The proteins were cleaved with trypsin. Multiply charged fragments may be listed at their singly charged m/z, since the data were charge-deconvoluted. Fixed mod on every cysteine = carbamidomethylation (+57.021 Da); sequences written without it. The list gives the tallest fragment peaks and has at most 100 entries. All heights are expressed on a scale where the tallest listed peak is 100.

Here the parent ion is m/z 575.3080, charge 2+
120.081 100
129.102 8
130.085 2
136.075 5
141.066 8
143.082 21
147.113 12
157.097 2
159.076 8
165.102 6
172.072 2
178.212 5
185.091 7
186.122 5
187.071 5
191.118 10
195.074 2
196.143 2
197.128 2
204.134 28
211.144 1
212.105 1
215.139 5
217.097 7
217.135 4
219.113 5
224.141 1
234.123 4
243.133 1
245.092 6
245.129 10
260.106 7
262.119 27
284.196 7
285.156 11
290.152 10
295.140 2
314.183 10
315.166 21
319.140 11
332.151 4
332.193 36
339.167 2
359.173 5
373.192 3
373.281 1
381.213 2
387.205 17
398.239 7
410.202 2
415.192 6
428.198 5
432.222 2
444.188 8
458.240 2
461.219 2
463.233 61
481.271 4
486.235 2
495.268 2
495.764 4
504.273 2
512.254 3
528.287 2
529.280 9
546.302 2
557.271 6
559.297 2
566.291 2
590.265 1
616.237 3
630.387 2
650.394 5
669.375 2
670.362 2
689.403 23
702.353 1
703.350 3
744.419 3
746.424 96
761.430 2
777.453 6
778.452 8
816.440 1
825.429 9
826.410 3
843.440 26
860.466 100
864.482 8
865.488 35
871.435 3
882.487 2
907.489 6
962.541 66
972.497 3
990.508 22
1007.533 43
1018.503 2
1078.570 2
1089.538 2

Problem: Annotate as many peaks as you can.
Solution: {"y1 +K": 147.113, "y2 +G": 204.134, "y3 +Q": 332.193, "y4 +M": 463.233, "y6 +LL": 689.403, "y7 +G": 746.424, "y8 +N": 860.466, "y9 +F": 1007.533, "y9^2+": 504.273, "y10 +A": 1078.570, "b2 +AA": 143.082, "b3 +F": 290.152, "b5 +NG": 461.219, "y1-H2O": 129.102, "y1-NH3": 130.085, "y2-H2O": 186.122, "y3-H2O": 314.183, "y3-NH3": 315.166, "y5-NH3": 559.297, "y8-NH3": 843.440, "y9-NH3": 990.508, "b5-NH3": 444.188, "b6-NH3": 557.271, "b7-H2O": 669.375, "b7-NH3": 670.362, "int(NG)": 172.072, "int(AF-CO)": 191.118, "int(AF)": 219.113, "int(FN-CO)": 234.123, "int(MQ)": 260.106, "int(FN)": 262.119, "int(GLL)": 284.196, "int(NGL)": 285.156, "int(FNG)": 319.140, "int(LMQ)": 373.192, "int(NGLL)": 398.239, "int(FNGL)": 432.222, "imm. F": 120.081}

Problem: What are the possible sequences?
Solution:
#1 AAFNGLLMQGK (prob. 0.99)